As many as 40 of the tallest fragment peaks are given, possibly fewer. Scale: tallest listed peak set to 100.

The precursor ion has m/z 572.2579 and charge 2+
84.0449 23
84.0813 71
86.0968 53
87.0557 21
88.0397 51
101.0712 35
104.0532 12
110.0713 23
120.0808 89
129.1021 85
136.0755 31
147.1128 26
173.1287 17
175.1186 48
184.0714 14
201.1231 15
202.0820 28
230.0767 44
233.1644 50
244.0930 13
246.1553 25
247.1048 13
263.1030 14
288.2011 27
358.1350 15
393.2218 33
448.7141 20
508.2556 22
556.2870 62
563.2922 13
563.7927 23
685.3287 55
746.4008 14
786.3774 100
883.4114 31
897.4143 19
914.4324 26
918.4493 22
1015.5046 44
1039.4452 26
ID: NDQTEYFAR (0.99)
Molecular formula: C49H70N14O18
Monoisotopic mass: 1142.4993 Da
Precursor error: +1.7 ppm
Bonds covered: 7 of 8
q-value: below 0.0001
Protein's organism: Nasonia vitripennis
Measured neutral mass: 1142.501 Da
Order taken from the database: N1-D2
Annotation:
ion	m/z
y(1)	175.1186
y(2)	246.1553
y(3)	393.2218
y(4)	556.2870
y(5)	685.3287
y(6)	786.3774
y(7)	914.4324
b(2)	230.0767
b(3)	358.1350
y(7)-NH3	897.4143
y(7)-H2O 2+	448.7141
a(1)	87.0557
a(2)	202.0820
int(DQ)	244.0930
immonium E-H2O	84.0449
immonium D	88.0397
immonium Q	101.0712
immonium F	120.0808
immonium Y	136.0755

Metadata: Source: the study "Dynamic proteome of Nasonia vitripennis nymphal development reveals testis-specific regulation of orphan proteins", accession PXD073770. Sample species: Nasonia vitripennis. Cleavage enzyme: trypsin. MS used: Q Exactive HF.